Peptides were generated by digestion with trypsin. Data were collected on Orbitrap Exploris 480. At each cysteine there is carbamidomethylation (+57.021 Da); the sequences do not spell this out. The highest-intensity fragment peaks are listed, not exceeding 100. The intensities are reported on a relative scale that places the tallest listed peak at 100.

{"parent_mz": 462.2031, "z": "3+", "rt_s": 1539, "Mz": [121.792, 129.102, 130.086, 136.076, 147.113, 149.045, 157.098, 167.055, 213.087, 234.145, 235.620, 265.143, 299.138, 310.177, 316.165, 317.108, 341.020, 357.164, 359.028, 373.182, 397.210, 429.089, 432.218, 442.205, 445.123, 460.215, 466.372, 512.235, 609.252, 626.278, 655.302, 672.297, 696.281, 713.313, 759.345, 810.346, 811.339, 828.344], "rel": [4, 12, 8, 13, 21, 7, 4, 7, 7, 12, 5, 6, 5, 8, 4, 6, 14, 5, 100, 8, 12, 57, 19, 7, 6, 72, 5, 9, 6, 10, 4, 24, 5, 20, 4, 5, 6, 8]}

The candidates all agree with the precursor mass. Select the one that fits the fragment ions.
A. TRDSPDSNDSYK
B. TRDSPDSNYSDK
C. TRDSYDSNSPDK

Answer: A

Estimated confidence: 99%
Peak annotations: y1-H2O+ 129.102 | y1-NH3+ 130.086 | imm(Y) 136.076 | y1+ 147.113 | int PD 213.087 | y2+ 310.177 | int DSN 317.108 | y6++ 357.164 | b3+ 373.182 | y3+ 397.210 | a4+ 432.218 | b4-H2O+ 442.205 | b4+ 460.215 | y4+ 512.235 | y5-NH3+ 609.252 | y5+ 626.278 | b6+ 672.297 | y6-NH3+ 696.281 | y6+ 713.313 | y7+ 828.344